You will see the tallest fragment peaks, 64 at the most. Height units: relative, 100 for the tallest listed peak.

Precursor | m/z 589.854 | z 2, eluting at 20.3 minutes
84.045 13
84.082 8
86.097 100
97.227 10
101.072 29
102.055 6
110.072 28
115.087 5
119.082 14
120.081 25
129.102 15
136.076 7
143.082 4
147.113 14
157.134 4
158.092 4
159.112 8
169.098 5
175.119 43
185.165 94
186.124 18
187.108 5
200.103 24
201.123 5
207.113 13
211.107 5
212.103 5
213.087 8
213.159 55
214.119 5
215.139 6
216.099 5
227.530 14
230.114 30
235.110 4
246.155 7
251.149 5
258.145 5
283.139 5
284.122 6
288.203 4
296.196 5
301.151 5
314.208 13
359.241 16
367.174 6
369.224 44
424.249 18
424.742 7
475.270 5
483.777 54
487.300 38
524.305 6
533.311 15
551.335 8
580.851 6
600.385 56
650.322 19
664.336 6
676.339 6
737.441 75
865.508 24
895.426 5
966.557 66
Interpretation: LVTQHLQLAR (prob. 99%)
Monoisotopic mass: 1177.6931 Da
Intensity explained: 74%
Organism: Myxococcus xanthus
Interpreted peaks:
84.045 13 imm. Q-NH3
84.082 8 ?
86.097 100 imm. L/I
97.227 10 ?
101.072 29 imm. Q
102.055 6 ?
110.072 28 imm. H
115.087 5 ?
119.082 14 ?
120.081 25 ?
129.102 15 ?
136.076 7 ?
143.082 4 ?
147.113 14 ?
157.134 4 ?
158.092 4 y1-NH3
159.112 8 ?
169.098 5 ?
175.119 43 y1
185.165 94 a2
186.124 18 ?
187.108 5 ?
200.103 24 ?
201.123 5 int. VT
207.113 13 ?
211.107 5 ?
212.103 5 int. TQ-H2O
213.087 8 ?
213.159 55 b2
214.119 5 ?
215.139 6 ?
216.099 5 ?
227.530 14 ?
230.114 30 int. TQ
235.110 4 ?
246.155 7 y2
251.149 5 int. HL
258.145 5 ?
283.139 5 ?
284.122 6 ?
288.203 4 ?
296.196 5 b3-H2O
301.151 5 ?
314.208 13 b3
359.241 16 y3
367.174 6 int. TQH
369.224 44 y6++
424.249 18 b4-H2O
424.742 7 y7-NH3++
475.270 5 y8-NH3++
483.777 54 y8++
487.300 38 y4
524.305 6 y9-H2O++
533.311 15 y9++
551.335 8 ?
580.851 6 precursor-H2O++
600.385 56 y5
650.322 19 ?
664.336 6 ?
676.339 6 ?
737.441 75 y6
865.508 24 y7
895.426 5 ?
966.557 66 y8

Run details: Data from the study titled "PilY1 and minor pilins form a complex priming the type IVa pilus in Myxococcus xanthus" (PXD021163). Sampled organism(s): Myxococcus xanthus DK 1622. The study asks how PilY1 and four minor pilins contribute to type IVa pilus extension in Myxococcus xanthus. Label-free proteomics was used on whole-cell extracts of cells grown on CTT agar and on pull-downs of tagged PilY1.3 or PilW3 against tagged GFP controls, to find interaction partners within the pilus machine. Cleavage enzyme: trypsin. For these measurements the instrument was Q Exactive.